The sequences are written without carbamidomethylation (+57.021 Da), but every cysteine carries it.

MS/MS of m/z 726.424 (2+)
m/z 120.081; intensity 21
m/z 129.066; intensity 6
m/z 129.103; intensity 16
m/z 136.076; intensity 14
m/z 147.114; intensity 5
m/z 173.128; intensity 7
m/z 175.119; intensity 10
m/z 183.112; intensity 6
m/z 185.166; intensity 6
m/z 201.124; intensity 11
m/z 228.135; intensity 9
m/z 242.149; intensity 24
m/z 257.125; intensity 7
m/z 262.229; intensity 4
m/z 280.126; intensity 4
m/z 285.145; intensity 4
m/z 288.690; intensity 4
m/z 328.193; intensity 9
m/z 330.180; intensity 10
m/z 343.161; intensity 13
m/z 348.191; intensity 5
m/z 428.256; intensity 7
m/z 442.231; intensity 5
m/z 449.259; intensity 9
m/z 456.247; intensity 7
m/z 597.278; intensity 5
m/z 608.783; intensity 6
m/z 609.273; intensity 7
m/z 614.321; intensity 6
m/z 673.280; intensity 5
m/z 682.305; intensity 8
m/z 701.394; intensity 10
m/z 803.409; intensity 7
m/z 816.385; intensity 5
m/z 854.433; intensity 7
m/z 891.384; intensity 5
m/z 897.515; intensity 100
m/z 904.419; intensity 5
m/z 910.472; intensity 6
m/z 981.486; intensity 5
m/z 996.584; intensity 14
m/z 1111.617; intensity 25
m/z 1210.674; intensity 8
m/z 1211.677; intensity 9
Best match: GAIVDVPVGEGLLGR
Chance of being right: 0.90
Modified residues: none; Calculated mass: 1450.8144 Da; Matched intensity: 52%; Backbone bonds with an ion: 7 of 14; Observed mass: 1450.833 Da; Termini: one end was not made by the enzyme
Identified fragments: 175.119 y1, 701.394 y7, 897.515 y9, 449.259 y9++, 996.584 y10, 1111.617 y11, 1210.674 y12, 129.066 b2, 242.149 b3, 456.247 b5, 328.193 y3-NH3, 343.161 int VGEG, 1211.677 y12 M+1

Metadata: Conditions of this sample: organism: Turritopsis sp; material: cyst; treatment: mechanical injury. The enzyme used for digestion was trypsin. Which instrument and fragmentation? LTQ Orbitrap and HCD.